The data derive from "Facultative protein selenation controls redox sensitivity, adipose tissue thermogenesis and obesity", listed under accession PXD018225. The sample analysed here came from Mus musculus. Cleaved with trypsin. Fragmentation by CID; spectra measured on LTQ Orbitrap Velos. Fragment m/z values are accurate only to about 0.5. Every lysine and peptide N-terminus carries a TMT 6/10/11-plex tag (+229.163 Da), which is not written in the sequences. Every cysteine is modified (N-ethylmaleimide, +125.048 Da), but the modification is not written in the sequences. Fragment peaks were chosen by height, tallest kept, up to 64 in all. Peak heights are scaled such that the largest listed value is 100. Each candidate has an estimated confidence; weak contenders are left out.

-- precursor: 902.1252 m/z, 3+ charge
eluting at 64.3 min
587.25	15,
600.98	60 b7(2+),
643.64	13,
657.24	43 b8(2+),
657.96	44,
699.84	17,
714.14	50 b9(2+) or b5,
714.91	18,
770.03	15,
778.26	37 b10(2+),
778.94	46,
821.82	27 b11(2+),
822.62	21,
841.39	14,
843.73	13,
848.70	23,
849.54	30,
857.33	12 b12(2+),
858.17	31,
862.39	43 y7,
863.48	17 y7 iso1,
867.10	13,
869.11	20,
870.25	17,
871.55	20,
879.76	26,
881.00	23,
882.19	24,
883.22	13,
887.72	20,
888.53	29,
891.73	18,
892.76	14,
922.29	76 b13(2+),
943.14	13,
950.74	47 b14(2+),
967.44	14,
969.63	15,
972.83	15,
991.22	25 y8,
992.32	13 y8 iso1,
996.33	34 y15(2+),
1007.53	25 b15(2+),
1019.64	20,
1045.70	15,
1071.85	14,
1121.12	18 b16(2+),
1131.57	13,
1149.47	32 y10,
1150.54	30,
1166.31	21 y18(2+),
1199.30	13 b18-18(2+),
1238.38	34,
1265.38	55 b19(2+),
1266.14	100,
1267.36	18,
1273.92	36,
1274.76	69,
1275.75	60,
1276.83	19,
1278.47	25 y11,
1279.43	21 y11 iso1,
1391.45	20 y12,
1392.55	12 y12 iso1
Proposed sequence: GSPNEKELIESAEGICSSDR
Confidence in the match: firm, 99%
Formula: C107[13C]8H188N28[15N]2O42S | Error: +4.1 ppm | Backbone bonds with an ion: 13 of 19 | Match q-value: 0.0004 | Source protein: E3 ubiquitin-protein ligase RNF213 (Rnf213, E9Q555) | Organism: Mus musculus | Measured neutral mass: 2703.354 Da | Order taken from the database: G1-S2, P3-E5, K6-E7, S17-D19